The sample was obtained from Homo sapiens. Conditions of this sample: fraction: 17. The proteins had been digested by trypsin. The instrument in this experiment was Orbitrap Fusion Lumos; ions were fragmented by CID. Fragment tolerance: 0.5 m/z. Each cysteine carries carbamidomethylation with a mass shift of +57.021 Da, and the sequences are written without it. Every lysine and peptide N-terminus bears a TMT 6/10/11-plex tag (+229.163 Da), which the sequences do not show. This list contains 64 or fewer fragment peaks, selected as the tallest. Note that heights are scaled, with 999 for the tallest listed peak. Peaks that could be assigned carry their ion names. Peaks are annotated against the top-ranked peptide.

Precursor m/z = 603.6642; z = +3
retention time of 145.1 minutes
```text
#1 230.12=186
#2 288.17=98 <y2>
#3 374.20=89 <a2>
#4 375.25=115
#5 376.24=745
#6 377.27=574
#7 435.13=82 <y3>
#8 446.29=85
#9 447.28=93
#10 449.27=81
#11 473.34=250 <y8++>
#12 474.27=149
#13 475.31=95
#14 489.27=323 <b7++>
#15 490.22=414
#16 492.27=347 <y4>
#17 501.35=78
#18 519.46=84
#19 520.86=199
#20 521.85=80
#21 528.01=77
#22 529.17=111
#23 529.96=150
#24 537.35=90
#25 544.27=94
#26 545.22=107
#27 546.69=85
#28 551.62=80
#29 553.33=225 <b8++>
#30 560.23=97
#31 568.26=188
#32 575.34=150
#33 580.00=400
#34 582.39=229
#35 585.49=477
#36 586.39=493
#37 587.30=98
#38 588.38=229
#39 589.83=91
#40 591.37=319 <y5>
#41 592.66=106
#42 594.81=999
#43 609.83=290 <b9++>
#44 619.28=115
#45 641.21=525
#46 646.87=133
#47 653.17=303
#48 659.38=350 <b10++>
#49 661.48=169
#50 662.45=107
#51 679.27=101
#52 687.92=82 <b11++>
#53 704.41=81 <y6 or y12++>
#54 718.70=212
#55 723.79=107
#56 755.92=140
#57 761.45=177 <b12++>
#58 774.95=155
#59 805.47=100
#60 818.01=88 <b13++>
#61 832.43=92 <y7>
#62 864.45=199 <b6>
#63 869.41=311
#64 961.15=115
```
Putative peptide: DGEFSVLQLVGM[+15.9949]LR [90%]
Precursor mass error: +0.1 ppm | Matched intensity: 24% | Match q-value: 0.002 | From protein: Ephrin type-A receptor 2 (EPHA2, P29317) | Taxon: Homo sapiens | Residues whose order the peaks leave open: D1-V6